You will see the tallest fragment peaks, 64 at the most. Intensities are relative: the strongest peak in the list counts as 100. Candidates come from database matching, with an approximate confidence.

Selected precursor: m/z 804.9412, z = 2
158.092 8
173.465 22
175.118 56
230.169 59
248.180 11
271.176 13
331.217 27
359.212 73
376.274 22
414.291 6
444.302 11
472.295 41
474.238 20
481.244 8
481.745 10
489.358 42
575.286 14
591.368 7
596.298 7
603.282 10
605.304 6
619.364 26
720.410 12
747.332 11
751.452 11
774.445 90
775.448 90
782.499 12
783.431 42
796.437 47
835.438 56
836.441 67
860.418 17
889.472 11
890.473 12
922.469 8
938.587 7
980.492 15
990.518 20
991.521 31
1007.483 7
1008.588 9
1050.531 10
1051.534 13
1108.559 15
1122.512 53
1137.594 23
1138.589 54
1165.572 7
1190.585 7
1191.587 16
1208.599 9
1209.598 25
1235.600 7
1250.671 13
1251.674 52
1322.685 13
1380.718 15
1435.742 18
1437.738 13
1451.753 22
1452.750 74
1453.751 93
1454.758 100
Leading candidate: [+229.1629]-ELFTDSGAGTLIR
Probability: 0.99
Competing matches: nothing close
Mods: a TMT 6/10/11-plex tag on the N-terminus
Formula: C68[13C]4H118N17[15N]O23
Monoisotopic mass: 1607.8722 Da
Precursor error: -2.7 ppm
Explained intensity: 40%
Backbone bonds with an ion: 9 of 12
Organism: Chaetomium thermophilum
Precursor neutral mass: 1607.868 Da
Annotated peaks:
175.12 → y_1
774.45 → y_8
889.47 → y_9
990.52 → y_10
1137.59 → y_11
1250.67 → y_12
359.21 → b_1
472.30 → b_2
619.36 → b_3
720.41 → b_4
835.44 → b_5
922.47 → b_6
1050.53 → b_8
1208.60 → b_10
158.09 → y_1-NH3
271.18 → y_2-NH3
1190.59 → b_10-H2O
331.22 → a_1
444.30 → a_2
591.37 → a_3
230.17 → cleaved tag
775.45 → y_8 iso1
890.47 → y_9 iso1
1051.53 → b_8 iso1

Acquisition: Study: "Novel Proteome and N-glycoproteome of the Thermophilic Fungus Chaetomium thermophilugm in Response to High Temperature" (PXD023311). Species sampled: Thermochaetoides thermophila. Recorded for this sample: strain: CGMCC 3.17990; material: mycelium; medium: CCM medium; time: 3 days growth; temperature: 30, 50 and 55 °C mixed in one TMT set; fraction: 3. enzyme=trypsin. MS2 spectra: HCD, acquired on Q Exactive Plus.